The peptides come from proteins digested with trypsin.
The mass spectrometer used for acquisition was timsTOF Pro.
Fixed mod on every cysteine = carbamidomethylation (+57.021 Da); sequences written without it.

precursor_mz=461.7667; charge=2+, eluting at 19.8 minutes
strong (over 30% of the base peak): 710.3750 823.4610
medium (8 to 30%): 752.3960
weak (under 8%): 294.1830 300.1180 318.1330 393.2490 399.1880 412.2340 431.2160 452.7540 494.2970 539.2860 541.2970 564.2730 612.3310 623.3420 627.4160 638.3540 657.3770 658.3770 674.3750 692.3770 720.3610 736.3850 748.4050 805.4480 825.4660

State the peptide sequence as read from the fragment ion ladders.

For the precursor at m/z 461.7667 in charge state 2+, the neutral mass is 921.519 Da.

y ladder as read from the C-terminus, with water plus a proton (19.018) as the base:
y2 294.1830: +275.1652 = possibly F + K (order not shown)
y3 393.2490: +99.0660 = V
y4 494.2970: +101.0480 = T
y5 623.3420: +129.0450 = E
y6 710.3750: +87.0330 = S
y7 823.4610: +113.0860 = L/I
MH+ - last y ion: 99.07 = V

From these steps alone: VLSETV<gap 275.1652>. I and L are not distinguished.

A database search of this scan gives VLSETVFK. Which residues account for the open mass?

- FK: calculated 275.163, observed 275.1652
Peptide mass: 921.517 Da (calculated).

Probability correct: 0.99
Ions assigned: 294.18 y(2); 300.12 internal-SET-H2O; 318.13 internal-SET; 393.25 y(3); 412.23 y(7) 2+; 431.22 internal-LSET; 494.30 y(4); 623.34 y(5); 710.38 y(6); 805.45 y(7)-H2O; 823.46 y(7)